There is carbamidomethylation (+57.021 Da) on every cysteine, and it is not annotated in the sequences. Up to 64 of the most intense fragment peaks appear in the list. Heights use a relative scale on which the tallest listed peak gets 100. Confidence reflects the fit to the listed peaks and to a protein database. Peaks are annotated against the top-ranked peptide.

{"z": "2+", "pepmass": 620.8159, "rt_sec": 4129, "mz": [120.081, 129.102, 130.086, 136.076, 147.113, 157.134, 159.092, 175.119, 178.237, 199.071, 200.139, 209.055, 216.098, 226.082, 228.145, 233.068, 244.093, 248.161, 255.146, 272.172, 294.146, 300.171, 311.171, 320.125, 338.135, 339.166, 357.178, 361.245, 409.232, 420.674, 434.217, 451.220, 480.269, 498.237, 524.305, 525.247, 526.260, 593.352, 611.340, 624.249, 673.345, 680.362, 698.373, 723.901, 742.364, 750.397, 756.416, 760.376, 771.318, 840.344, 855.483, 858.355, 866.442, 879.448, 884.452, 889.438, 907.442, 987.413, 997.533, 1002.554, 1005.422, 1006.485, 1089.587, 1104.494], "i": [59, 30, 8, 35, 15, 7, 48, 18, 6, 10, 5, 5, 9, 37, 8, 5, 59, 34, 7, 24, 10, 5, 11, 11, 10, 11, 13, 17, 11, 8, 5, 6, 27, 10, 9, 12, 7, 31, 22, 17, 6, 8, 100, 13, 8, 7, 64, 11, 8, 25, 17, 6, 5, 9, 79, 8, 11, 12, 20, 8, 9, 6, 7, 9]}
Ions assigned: y_6 (698.37); y_7 (884.45); b_2 (244.09); immonium W (159.09); b_2-H2O (226.08); immonium Y (136.08); y_2 (248.16); y_1-H2O (129.10); y_5 (611.34); y_8 (997.53); y_3 (361.25); y_1 (147.11); b_3 (357.18); b_4-H2O (525.25); b_3-H2O (339.17); internal SSY-H2O (320.13); internal SSY (338.14); a_2 (216.10); y_4 (524.31); y_1-NH3 (130.09); y_6-H2O (680.36); internal SSYL (451.22); y_7-H2O (866.44); y_7-NH3++ (434.22); internal LW (300.17)
Top hit: ENLWSSYLTK
P(correct): 0.99
PTMs: none; Chemical formula: C57H85N13O18; Calculated mass: 1239.6136 Da; Precursor mass error: +3.0 ppm; Matched intensity: 53%; Species: Mus musculus; Precursor neutral mass: 1239.617 Da; Order taken from the database: E1-N2

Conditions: Species sampled: Mus musculus. Conditions of this sample: strain: C57; material: sensorimotor cortex homogenate; treatment: monomeric alpha-synuclein (control); time: 3 months post-injection; extract: phosphopeptide enrichment (PolyMAC). Protease used: trypsin. Acquisition: HCD on Orbitrap Fusion Lumos.